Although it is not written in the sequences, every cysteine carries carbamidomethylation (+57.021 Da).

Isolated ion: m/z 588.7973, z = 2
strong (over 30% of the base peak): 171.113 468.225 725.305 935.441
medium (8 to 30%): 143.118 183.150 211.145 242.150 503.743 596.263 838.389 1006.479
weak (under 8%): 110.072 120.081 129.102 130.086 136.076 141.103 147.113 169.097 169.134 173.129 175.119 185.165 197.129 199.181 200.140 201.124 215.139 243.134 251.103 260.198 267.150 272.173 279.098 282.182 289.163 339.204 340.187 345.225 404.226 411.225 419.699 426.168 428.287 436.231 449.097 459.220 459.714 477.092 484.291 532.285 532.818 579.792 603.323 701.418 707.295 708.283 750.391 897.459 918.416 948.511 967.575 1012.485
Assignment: GLAPIECFNR
Probability correct: 0.99
Could also be: -
Theoretical neutral mass: 1175.5757 Da
Error: +3.7 ppm
Measured neutral mass: 1175.580 Da
Peak annotations:
| m/z | ion |
|---|---|
| 120.081 | imm F |
| 141.103 | int(AP-CO) |
| 143.118 | a2 |
| 169.097 | int(AP) |
| 171.113 | b2 |
| 175.119 | y1 |
| 183.150 | int(PI-CO) |
| 211.145 | int(PI) |
| 215.139 | int(IE-CO) |
| 242.150 | b3 |
| 243.134 | int(IE) |
| 282.182 | int(LAP) |
| 289.163 | y2 |
| 339.204 | b4 |
| 340.187 | int(PIE) |
| 411.225 | int(APIE) |
| 419.699 | y6++ |
| 436.231 | y3 |
| 459.220 | y7-H2O++ |
| 459.714 | y7-NH3++ |
| 468.225 | y7++ |
| 503.743 | y8++ |
| 579.792 | prec-H2O++ |
| 596.263 | y4 |
| 707.295 | y5-H2O |
| 708.283 | y5-NH3 |
| 725.305 | y5 |
| 838.389 | y6 |
| 918.416 | y7-NH3 |
| 935.441 | y7 |
| 1006.479 | y8 |

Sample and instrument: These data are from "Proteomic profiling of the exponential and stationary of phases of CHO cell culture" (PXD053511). Source organism: Cricetulus griseus. The sample was digested using trypsin. Fragment spectra were generated by HCD and measured on Orbitrap Eclipse.